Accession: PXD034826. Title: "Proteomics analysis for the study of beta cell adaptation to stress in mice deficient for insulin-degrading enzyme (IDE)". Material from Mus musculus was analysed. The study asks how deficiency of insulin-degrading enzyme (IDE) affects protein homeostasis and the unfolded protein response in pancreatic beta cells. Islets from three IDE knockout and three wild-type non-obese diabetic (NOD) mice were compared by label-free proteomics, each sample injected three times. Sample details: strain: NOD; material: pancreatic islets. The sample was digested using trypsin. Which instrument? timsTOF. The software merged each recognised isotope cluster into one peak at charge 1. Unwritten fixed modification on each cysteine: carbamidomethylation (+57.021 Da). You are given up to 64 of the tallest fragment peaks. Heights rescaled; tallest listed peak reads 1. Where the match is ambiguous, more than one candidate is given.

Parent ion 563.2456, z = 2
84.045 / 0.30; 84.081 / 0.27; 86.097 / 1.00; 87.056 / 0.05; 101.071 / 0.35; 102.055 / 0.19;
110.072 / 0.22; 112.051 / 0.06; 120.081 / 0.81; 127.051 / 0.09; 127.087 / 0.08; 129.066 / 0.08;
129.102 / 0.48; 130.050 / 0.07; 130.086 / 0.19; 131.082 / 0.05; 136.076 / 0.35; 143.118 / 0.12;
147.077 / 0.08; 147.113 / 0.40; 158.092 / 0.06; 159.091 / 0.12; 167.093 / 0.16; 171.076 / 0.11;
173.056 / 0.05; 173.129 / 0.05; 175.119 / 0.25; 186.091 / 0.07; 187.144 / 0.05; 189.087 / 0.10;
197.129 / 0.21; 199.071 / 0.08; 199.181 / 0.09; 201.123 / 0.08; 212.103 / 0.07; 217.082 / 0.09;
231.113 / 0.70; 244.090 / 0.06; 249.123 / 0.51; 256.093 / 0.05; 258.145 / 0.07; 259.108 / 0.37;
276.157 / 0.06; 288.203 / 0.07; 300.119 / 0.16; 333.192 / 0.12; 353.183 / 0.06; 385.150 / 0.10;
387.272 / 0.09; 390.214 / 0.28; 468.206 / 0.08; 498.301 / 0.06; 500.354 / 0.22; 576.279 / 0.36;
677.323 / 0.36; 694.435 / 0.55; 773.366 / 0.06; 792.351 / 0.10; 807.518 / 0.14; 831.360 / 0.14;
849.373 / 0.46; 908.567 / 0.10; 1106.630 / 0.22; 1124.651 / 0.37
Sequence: EFGDTGEGWK
Estimated probability: 99%
Alternatives: none
Monoisotopic mass: 1124.4775 Da; Error: -0.7 ppm; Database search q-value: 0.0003; From protein: Nucleobindin-1 (Nucb1, Q02819); Position in protein: 324-333; Protein's organism: Mus musculus
Ions assigned: 147.113 = y1; 333.192 = y2; 390.214 = y3; 576.279 = y5; 677.323 = y6; 792.351 = y7; 849.373 = y8; 129.102 = y1-H2O; 130.086 = y1-NH3; 831.360 = y8-H2O; 259.108 = b2-H2O; 102.055 = a1; 249.123 = a2; 84.045 = immonium E-H2O; 84.081 = immonium K-NH3; 120.081 = immonium F; 159.091 = immonium W